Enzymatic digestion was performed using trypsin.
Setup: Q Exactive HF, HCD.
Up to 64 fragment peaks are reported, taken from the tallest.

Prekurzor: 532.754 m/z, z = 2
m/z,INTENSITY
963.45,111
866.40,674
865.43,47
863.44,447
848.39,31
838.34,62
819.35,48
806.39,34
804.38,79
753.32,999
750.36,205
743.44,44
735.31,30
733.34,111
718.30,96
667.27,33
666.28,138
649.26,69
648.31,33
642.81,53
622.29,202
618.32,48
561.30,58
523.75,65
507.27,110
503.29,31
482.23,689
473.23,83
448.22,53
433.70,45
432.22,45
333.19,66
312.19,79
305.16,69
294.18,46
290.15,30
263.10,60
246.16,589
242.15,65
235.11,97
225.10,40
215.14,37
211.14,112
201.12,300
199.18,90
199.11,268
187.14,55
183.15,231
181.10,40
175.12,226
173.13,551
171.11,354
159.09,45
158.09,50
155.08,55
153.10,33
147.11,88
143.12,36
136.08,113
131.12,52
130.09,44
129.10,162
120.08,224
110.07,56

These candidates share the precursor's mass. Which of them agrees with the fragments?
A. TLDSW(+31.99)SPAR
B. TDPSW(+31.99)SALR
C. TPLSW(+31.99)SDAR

The peptide is TPLSW(+31.99)SDAR (C). Looking at matched b and y ions, we get 7 for A, 3 for B and 12 for C.

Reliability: 0.90
Assignments: 158.09 [y1-NH3], 159.09 [immonium W], 171.11 [a2], 173.13 [int(LS-CO)], 175.12 [y1], 181.10 [b2-H2O], 183.15 [int(PL-CO)], 199.11 [b2], 201.12 [int(LS)], 211.14 [int(PL)], 246.16 [y2], 294.18 [b3-H2O], 312.19 [b3], 433.70 [y7²⁺], 448.22 [y4], 473.23 [y8-H2O²⁺], 482.23 [y8²⁺], 523.75 [parent-H2O²⁺], 649.26 [y5-NH3], 666.28 [y5], 718.30 [int(PLSW(+31.99)SD)], 735.31 [y6-H2O], 753.32 [y6], 819.35 [b7], 848.39 [y7-H2O], 866.40 [y7], 963.45 [y8]